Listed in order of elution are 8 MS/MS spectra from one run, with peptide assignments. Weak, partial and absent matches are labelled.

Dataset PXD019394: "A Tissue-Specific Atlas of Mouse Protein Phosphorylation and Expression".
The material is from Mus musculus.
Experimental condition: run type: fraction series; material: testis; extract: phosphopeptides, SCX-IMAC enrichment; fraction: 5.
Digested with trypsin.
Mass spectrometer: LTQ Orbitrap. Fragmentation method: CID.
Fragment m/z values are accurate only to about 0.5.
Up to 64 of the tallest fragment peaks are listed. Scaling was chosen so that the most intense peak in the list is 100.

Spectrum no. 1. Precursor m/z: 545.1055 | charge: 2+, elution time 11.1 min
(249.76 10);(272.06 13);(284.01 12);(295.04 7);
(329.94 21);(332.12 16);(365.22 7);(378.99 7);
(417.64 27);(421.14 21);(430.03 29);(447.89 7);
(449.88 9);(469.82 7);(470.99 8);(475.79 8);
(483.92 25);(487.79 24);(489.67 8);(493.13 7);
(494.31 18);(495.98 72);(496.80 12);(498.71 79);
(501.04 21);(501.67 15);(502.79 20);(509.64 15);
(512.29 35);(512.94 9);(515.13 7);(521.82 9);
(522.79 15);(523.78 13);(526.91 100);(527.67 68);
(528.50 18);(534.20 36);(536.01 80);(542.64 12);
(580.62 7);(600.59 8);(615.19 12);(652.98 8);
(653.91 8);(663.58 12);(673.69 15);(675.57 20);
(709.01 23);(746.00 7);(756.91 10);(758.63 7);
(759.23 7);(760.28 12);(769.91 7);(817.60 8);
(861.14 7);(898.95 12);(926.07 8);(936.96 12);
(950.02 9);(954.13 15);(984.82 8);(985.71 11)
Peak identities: none
Candidate: not identified

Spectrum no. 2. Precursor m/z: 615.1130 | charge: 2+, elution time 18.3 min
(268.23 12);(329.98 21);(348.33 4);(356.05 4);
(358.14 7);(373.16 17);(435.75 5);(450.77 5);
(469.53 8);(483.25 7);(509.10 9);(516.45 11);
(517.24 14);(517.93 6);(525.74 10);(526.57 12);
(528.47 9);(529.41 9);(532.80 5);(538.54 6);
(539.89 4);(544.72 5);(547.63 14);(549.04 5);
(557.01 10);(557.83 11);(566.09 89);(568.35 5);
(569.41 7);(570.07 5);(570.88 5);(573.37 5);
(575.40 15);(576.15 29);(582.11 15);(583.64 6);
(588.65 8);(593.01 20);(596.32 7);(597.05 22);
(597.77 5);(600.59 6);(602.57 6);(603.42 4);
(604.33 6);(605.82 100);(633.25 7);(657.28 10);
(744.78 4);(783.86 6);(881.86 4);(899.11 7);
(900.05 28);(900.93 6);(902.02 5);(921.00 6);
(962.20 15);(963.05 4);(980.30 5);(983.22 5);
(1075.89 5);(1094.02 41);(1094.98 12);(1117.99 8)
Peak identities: none
Candidate: no reliable match

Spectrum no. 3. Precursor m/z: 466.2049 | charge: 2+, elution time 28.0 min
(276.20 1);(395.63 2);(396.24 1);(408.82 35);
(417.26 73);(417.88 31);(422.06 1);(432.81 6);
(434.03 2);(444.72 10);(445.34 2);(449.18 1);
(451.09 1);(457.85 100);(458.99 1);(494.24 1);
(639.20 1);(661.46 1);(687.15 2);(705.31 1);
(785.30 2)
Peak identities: none
Candidate: unknown

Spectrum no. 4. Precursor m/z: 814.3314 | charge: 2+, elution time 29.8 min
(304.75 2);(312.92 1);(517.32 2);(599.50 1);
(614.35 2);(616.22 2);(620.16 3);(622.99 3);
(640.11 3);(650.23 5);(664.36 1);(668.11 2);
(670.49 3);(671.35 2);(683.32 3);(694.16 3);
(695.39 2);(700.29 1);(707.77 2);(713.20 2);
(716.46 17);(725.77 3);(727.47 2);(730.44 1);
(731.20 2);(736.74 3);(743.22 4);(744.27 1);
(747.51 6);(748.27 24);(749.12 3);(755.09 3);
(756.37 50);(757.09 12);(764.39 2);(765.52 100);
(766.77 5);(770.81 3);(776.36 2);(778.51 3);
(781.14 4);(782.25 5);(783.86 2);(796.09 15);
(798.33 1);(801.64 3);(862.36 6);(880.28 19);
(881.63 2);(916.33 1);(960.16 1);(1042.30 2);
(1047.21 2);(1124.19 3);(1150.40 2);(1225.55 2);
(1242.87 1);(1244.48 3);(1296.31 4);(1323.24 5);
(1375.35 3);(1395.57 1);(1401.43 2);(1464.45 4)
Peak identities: 880.28 [y8], 770.81 [y13²⁺], 748.27 [b6], 1323.24 [b11], 782.25 [y8-H3PO4], 862.36 [y8-H2O], 640.11 [y12-H3PO4²⁺], 650.23 [b6-H3PO4], 731.20 [b6-NH3], 1225.55 [b11-H3PO4], 1296.31 [b12-H3PO4], 1464.45 [b13-NH3], 765.52 [precursor-H3PO4²⁺], 749.12 [b6 isotope]
Candidate: SYS[Phospho]SKDPS[Phospho]PTLASK
Match probability: 30%
Not ruled out: SYSS[Phospho]KDPS[Phospho]PTLASK 25%
Positional isomers that this scan does not fully resolve.

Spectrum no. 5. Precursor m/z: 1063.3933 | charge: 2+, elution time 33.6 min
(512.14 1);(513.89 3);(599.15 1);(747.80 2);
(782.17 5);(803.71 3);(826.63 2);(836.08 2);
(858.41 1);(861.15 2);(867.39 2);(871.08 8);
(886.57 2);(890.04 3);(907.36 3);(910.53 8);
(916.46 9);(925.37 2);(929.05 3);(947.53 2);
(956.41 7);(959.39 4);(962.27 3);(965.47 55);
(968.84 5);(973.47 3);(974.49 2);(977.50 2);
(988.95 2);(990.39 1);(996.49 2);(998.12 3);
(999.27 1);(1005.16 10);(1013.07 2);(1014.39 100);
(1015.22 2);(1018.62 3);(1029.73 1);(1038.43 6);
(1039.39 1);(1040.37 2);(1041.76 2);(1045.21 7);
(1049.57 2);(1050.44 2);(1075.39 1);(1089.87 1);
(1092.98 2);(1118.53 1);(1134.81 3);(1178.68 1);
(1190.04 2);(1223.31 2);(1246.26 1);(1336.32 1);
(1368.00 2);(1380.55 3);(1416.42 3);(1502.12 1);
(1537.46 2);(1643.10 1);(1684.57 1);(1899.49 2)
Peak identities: none
Candidate: no reliable match

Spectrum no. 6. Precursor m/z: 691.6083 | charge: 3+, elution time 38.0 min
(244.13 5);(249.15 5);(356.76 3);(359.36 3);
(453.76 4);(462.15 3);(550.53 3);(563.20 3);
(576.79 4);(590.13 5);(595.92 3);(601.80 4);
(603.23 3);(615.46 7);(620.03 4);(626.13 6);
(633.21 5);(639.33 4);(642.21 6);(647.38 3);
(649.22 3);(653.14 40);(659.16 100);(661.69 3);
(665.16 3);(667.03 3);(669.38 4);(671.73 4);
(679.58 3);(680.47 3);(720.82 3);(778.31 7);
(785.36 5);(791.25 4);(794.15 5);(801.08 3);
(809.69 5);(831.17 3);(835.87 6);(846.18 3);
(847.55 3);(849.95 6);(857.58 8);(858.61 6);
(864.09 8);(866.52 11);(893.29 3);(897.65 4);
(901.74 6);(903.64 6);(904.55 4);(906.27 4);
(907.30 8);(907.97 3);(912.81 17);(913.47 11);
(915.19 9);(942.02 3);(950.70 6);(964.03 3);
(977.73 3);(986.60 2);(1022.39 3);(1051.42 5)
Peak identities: 244.13 [y2 +PK], 778.31 [y6], 907.30 [y7 +E], 1051.42 [y9 +GS], 893.29 [b7], 1022.39 [b8 +E], 809.69 [b14-H3PO4²⁺], 866.52 [b15-H3PO4²⁺], 915.19 [b15²⁺ or b16-H3PO4²⁺], 659.16 [precursor-H3PO4³⁺]
Candidate: TAS[Phospho]ETRS[Phospho]EGSEYEEIPK
Match probability: 35%
Not ruled out: TAS[Phospho]ET[Phospho]RSEGSEYEEIPK 35%; TASET[Phospho]RS[Phospho]EGSEYEEIPK 10%
Positional isomers that this scan does not fully resolve.

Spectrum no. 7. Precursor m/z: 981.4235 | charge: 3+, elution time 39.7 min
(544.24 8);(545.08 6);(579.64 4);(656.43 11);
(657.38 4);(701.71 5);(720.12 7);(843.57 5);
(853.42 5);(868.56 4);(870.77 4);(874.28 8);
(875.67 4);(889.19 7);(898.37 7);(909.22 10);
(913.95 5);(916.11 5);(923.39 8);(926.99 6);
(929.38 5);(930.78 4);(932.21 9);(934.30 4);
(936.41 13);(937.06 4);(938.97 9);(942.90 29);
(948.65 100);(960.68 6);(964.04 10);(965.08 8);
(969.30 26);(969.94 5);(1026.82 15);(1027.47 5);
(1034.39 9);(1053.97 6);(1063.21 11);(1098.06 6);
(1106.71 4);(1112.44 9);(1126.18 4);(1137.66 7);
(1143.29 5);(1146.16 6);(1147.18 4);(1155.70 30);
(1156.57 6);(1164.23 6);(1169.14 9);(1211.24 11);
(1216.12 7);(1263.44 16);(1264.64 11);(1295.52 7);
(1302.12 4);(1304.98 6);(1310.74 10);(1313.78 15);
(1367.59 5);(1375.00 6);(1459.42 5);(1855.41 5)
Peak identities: none
Candidate: none found

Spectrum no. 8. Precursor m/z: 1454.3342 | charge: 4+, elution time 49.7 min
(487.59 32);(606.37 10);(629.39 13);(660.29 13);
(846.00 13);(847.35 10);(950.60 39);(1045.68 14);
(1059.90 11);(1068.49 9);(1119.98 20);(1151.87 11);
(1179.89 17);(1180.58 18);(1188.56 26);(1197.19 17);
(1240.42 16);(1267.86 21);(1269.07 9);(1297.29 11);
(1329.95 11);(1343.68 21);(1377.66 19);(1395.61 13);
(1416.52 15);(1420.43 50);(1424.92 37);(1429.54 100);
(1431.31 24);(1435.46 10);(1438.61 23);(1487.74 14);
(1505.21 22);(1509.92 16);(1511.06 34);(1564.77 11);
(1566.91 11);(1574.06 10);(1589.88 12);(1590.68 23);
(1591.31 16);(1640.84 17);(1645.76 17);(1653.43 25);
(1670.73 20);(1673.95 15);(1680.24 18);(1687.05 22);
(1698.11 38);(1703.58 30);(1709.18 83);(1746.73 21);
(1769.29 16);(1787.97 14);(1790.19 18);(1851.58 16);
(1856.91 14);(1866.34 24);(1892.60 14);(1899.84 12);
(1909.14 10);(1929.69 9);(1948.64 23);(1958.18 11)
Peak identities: none
Candidate: no confident match